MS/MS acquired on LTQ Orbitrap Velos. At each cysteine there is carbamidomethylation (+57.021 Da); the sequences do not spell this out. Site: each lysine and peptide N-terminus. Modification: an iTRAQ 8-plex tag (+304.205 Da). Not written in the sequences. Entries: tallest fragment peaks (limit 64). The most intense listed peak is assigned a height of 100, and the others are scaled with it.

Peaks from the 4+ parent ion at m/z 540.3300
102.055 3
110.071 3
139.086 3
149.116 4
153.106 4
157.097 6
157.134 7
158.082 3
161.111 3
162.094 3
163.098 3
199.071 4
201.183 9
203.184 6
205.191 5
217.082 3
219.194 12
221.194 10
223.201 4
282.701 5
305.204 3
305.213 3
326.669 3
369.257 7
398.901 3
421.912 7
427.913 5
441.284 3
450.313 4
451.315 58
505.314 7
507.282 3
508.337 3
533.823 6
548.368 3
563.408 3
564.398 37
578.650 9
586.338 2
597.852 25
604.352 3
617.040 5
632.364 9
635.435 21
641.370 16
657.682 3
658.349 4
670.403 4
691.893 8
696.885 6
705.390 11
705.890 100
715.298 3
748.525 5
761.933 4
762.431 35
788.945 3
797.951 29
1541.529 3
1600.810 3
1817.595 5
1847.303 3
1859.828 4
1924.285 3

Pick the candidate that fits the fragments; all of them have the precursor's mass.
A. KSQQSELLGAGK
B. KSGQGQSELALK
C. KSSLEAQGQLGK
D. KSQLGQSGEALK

Selected: B, KSGQGQSELALK.

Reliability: high
Fragment assignments: {"b8 2+": 705.890, "y1": 451.315, "y2": 564.398, "b9 2+": 762.431, "b10 2+": 797.951, "b6 2+": 597.852, "y3": 635.435, "b7 2+": 641.370, "b7-H2O 2+": 632.364, "b4 2+": 505.314, "b1 2+": 369.257, "b8-H2O 2+": 696.885, "b5 2+": 533.823, "y4": 748.525, "y2 2+": 282.701, "internal SE-H2O": 199.071, "b10-H2O 2+": 788.945, "b3 2+": 441.284, "imm E": 102.055, "internal SE": 217.082, "cleaved tag": 305.213}